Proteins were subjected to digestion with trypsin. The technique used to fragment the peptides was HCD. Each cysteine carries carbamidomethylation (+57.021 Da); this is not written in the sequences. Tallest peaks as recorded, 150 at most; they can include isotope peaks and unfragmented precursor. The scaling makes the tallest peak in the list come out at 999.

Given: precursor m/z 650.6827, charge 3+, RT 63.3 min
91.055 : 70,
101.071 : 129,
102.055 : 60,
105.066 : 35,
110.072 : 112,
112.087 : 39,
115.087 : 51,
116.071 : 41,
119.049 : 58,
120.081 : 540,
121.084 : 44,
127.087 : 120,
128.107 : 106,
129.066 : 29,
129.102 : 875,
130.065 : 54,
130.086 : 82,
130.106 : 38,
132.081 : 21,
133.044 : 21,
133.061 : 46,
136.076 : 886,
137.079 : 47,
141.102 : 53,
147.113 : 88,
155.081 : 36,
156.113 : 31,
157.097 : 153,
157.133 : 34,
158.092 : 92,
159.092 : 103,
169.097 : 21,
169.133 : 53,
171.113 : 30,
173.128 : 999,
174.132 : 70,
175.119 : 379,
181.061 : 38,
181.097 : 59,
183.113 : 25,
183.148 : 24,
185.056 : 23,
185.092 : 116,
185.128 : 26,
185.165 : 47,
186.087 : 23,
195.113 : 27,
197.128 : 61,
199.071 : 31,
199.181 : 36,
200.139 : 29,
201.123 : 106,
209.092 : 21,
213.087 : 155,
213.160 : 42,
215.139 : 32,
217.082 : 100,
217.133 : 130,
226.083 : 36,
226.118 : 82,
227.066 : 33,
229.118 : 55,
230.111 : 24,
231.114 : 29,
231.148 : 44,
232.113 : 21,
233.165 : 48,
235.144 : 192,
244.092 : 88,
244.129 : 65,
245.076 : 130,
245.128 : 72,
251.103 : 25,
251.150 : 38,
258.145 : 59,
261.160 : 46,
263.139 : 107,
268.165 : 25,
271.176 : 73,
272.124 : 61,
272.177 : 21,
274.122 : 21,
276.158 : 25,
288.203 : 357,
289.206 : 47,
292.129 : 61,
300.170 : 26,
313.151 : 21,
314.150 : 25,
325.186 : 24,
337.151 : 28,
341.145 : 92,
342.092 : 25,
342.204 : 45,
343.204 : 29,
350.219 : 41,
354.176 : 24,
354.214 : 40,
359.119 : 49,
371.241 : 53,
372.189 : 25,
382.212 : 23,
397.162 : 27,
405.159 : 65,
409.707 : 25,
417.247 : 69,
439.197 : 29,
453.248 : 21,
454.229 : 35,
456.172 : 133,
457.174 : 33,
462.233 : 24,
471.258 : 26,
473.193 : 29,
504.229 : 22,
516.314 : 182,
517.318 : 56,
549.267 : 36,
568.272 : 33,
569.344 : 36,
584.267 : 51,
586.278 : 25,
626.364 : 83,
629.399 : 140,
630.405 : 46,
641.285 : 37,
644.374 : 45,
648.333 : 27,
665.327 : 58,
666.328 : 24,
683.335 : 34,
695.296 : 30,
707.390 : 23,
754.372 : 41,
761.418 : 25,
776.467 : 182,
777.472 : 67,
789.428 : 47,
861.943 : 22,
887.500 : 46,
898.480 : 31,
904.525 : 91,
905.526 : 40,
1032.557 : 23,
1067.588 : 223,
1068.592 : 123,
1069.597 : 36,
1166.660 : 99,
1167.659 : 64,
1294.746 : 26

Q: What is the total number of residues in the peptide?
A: 16 residues in total.

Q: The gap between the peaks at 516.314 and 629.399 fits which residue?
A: The gap comes to 113.085. The residue that fits is leucine or isoleucine (L/I), residue mass 113.084.

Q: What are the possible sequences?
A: SIPDQDKVYQFIVEIR 99%

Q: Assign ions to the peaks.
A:
Q immonium: 101.071
E immonium: 102.055
R-17 immonium: 112.087
F immonium: 120.081
F immonium iso1: 121.084
Y immonium: 136.076
Y immonium iso1: 137.079
y(1)-17: 158.092
a(2): 173.128
a(2) iso1: 174.132
y(1): 175.119
b(2)-18: 183.113
PD-28 internal: 185.092
IV-28 internal: 185.165
b(2): 201.123
PD internal: 213.087
IV internal: 213.160
VE internal: 229.118
FI-28 internal: 233.165
VY-28 internal: 235.144
DQ internal: 244.092
DK internal: 244.129
FI internal: 261.160
VY internal: 263.139
y(2)-17: 271.176
y(2)-17 iso1: 272.177
y(2): 288.203
y(2) iso1: 289.206
YQ internal: 292.129
PDQ internal: 341.145
IVE internal: 342.204
DQD internal: 359.119
QDK internal: 372.189
y(3): 417.247
YQF internal: 439.197
IPDQ internal: 454.229
PDQD internal: 456.172
PDQD internal iso1: 457.174
QDKV internal: 471.258
y(4): 516.314
y(4) iso1: 517.318
PDQDK internal: 584.267
y(5): 629.399
y(5) iso1: 630.405
PDQDKV internal: 683.335
y(6): 776.467
y(6) iso1: 777.472
y(7)-17: 887.500
y(7): 904.525
y(7) iso1: 905.526
y(8): 1067.588
y(8) iso1: 1068.592
y(8) iso2: 1069.597
y(9): 1166.660
y(9) iso1: 1167.659
y(10): 1294.746
Apparently also in the isolation window: GVDEFPFCVHLVSWEK/3 at m/z 650.31, with y(1) 147.113, b(2) 157.097, b(3) 272.124, y(2) 276.158, y(3) 462.233, y(4) 549.267, y(5) 648.333, y(6) 761.418, y(7) 898.480